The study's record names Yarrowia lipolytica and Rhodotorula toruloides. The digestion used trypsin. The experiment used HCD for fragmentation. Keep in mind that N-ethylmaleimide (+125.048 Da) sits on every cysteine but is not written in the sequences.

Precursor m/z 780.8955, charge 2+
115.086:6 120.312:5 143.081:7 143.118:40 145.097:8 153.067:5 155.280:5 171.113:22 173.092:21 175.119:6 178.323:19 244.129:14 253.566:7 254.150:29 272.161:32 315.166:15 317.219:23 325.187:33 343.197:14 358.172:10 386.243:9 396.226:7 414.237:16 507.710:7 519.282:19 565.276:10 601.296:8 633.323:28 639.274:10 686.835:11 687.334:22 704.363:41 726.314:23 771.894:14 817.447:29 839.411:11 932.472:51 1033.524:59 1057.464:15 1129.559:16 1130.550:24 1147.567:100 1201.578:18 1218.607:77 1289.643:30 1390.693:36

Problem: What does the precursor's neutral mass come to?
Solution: 1559.776 Da. Working: subtract the proton mass 1.00728 from the m/z, then multiply by 2.

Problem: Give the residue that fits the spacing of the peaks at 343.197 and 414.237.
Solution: The match is alanine (A): gap 71.040, residue mass 71.037.

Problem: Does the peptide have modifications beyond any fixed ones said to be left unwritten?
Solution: No modification to report.

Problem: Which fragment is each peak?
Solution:
y3	317.219
y5	519.282
y6	633.323
y7	704.363
y8	817.447
y9	932.472
y10	1033.524
y11	1147.567
y12	1218.607
y13	1289.643
y14	1390.693
b2	171.113
b3	272.161
b4	343.197
b5	414.237
b12	1129.559
y7-NH3	687.334
y11-NH3	1130.550
y11-H2O++	565.276
y12-NH3	1201.578
y12-NH3++	601.296
y14-H2O++	686.835
b3-H2O	254.150
b4-H2O	325.187
b5-H2O	396.226
a2	143.118
a5	386.243
precursor-H2O++	771.894
int(AA-CO)	115.086
int(AA)	143.081
int(TA-CO)	145.097
int(TA)	173.092
int(TAA)	244.129
int(TAAN)	358.172

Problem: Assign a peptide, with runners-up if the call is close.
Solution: AVTAANTDLANSDGLK (high)

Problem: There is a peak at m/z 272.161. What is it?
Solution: The ion b3 accounts for m/z 272.161: the first 3 residues (AVT), charge 1+.

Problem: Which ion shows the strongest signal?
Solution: At m/z 1147.567 the ion is y11, which denotes the last 11 residues (NTDLANSDGLK), charge 1+.